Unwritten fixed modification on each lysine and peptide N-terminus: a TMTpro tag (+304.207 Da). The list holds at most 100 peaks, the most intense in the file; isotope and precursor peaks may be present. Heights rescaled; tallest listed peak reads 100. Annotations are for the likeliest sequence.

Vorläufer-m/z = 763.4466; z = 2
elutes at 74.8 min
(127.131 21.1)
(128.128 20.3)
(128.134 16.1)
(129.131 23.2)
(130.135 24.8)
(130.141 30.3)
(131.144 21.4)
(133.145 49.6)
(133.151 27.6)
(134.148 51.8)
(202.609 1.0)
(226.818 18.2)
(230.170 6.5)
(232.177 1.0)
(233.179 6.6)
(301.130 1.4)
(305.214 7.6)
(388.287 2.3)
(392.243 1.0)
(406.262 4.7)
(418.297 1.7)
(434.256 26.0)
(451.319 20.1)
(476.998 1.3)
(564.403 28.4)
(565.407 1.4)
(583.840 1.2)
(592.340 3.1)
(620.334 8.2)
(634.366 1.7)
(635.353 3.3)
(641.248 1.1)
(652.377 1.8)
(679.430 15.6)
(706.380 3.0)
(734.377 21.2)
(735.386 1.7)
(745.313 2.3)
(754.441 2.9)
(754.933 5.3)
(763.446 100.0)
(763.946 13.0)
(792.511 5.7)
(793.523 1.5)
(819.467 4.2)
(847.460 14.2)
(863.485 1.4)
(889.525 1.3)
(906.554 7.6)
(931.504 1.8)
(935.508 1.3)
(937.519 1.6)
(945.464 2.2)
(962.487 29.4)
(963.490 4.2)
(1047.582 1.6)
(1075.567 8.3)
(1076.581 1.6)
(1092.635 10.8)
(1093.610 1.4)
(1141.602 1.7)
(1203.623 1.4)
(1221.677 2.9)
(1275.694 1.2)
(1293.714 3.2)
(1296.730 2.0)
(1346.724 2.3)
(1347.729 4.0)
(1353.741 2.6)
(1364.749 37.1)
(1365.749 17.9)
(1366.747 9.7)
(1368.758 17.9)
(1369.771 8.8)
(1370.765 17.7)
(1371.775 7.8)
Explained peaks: 451.319 -> y1+ +K; 564.403 -> y2+ +L; 679.430 -> y3+ +D; 792.511 -> y4+ +I; 906.554 -> y5+ +N; 1092.635 -> y6+ +W; 434.256 -> b1+ +E; 620.334 -> b2+ +W; 734.377 -> b3+ +N; 847.460 -> b4+ +I; 962.487 -> b5+ +D; 1075.567 -> b6+ +L; 889.525 -> y5-NH3+; 945.464 -> b5-NH3+; 406.262 -> a1+; 592.340 -> a2+; 706.380 -> a3+; 819.467 -> a4+; 1047.582 -> a6+; 754.441 -> prec-H2O++; 754.933 -> prec-NH3++; 763.446 -> prec++; 301.130 -> internal-WN; 305.214 -> cleaved tag; 127.131 -> tag reporter; 128.128 -> tag reporter; 128.134 -> tag reporter; 129.131 -> tag reporter; 130.135 -> tag reporter; 130.141 -> tag reporter; 131.144 -> tag reporter; 133.145 -> tag reporter; 133.151 -> tag reporter; 134.148 -> tag reporter; 565.407 -> y2+ 13C; 735.386 -> b3+ 13C; 763.946 -> prec++ 13C; 963.490 -> b5+ 13C
Ranked matches:
1) EWNIDLK [99%]
Chemical formula: C58[13C]14H114N12[15N]4O19; Calculated mass: 1524.8797 Da; Precursor mass error: -0.7 ppm; Matched intensity: 76%; Bond coverage: 6 of 6; Source protein: ATP-binding protein of ABC transporter (gldA, Q6MP43); Position in protein: 260-266; Species: Bdellovibrio bacteriovorus; Precursor neutral mass: 1524.879 Da; Residues whose order the peaks leave open: none

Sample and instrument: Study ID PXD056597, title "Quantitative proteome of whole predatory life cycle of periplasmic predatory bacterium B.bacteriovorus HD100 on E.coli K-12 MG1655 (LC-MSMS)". Sample organism: Bdellovibrio bacteriovorus HD100. The sample: strain: HD100 and K-12 MG1655; material: cell pellet; genotype: wild type; medium: Ca/HEPES buffer. The proteins underwent trypsin digestion. Instrument used: Orbitrap Fusion Lumos.